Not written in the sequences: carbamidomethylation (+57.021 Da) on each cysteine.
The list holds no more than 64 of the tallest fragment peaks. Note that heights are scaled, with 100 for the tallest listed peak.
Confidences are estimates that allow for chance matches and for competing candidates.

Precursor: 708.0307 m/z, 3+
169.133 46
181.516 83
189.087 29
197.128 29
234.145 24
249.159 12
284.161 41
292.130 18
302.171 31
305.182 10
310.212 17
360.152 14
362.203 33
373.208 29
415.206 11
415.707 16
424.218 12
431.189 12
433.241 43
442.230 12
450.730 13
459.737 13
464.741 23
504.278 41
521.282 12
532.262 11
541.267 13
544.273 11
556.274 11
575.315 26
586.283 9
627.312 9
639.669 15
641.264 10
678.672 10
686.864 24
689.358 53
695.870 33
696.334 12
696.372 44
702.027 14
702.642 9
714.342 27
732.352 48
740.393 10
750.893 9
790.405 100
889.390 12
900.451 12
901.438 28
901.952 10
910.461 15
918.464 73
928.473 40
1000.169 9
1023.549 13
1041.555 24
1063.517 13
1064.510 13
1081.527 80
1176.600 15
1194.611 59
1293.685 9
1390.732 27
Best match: TSIASSGQPVLYQTNAAAGASK - almost certain, 99%
Mods: none
Theoretical neutral mass: 2121.0702 Da
Bonds covered: 16 of 21
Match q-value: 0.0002
Order taken from the database: T1-S2, S5-Q8, S21-K22
Assignments: 790.405 [y9] | 1081.527 [y11] | 918.464 [y10] | 1194.611 [y12] | 689.358 [y8] | 732.352 [b8] | 169.133 [PV-CO internal] | 696.372 [y14 2+ isotope] | 433.241 [y5] | 284.161 [b3-H2O] | 504.278 [y6] | 928.473 [b10] | 695.870 [y14 2+] | 362.203 [y4] | 302.171 [b3] | 197.128 [PV internal] | 189.087 [b2] | 373.208 [b4] | 901.438 [y10-NH3] | 714.342 [b8-H2O] | 1390.732 [y14] | 575.315 [y7] | 234.145 [y2] | 686.864 [y14-H2O 2+] | 1041.555 [b11] | 292.130 [YQ internal] | 310.212 [PVL internal] | 910.461 [b10-H2O] | 1176.600 [y12-H2O] | 360.152 [SSGQ internal] | 702.027 [p-H2O 3+] | 1064.510 [y11-NH3] | 1063.517 [y11-H2O] | 541.267 [y11 2+] | 1023.549 [b11-H2O] | 459.737 [y10 2+] | 450.730 [y10-H2O 2+] | 442.230 [b5-H2O] | 900.451 [y10-H2O] | 532.262 [y11-H2O 2+] | 305.182 [y3] | 901.952 [y19-H2O 2+] | 1293.685 [y13] | 586.283 [b7-H2O] | 750.893 [y15-H2O 2+]

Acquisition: Sample: Chlamydomonas reinhardtii. Recorded for this sample: strain: CC-4422 (dhc1b-3, mt+); genotype: dhc1b-3 temperature-sensitive dynein-2 heavy chain mutant; material: cilia; treatment: 34 °C for 10 hours, in situ DSSO cross-linking; medium: Tris-acetate-phosphate (TAP); extract: DSSO cross-linked peptides, size exclusion chromatography fraction; fraction: SEC C4. Protease used: trypsin. Acquired on Orbitrap Eclipse.